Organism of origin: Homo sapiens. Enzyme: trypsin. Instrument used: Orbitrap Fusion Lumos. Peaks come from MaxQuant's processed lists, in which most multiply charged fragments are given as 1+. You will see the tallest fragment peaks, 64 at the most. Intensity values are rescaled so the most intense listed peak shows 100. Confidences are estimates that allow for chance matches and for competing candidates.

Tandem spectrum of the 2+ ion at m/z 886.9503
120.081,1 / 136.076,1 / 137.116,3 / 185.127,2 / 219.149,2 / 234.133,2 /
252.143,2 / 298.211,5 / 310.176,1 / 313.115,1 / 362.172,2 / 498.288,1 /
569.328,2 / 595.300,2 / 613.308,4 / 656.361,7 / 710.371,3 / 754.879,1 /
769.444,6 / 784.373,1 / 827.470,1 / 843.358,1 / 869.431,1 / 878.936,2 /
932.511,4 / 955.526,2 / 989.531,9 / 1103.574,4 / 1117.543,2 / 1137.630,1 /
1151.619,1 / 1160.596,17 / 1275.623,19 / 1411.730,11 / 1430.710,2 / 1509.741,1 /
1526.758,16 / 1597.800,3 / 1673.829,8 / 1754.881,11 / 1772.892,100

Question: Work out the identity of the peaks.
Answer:
185.13 → y1 +R[+10.0083]
298.21 → y2 +L
569.33 → y5 +AAE
656.36 → y6 +S
769.44 → y7 +I
932.51 → y8 +Y
989.53 → y9 +G
1103.57 → y10 +N
1160.60 → y11 +G
1411.73 → y13 +K[+8.0142]D
1526.76 → y14 +D
1673.83 → y15 +F
362.17 → b3 +VFD
613.31 → b5 +K[+8.0142]D
784.37 → b7 +GN
1117.54 → b10 +GYI
1275.62 → b12 +SA
1509.74 → y14-NH3
754.88 → y14-H2O²⁺
595.30 → b5-H2O
219.15 → a2
1772.89 → parent
252.14 → DK[+8.0142] internal
120.08 → imm. F
136.08 → imm. Y

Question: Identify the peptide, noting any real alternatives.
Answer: VFDK[+8.0142]DGNGYISAAELR[+10.0083]
Estimated probability: 99%

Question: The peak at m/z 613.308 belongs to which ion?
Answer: m/z 613.308, ion b5, the first 5 residues (VFDKD), charge 1+.

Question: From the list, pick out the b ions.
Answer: b3, b5, b7, b10 and b12.

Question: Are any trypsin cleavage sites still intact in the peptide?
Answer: No, none.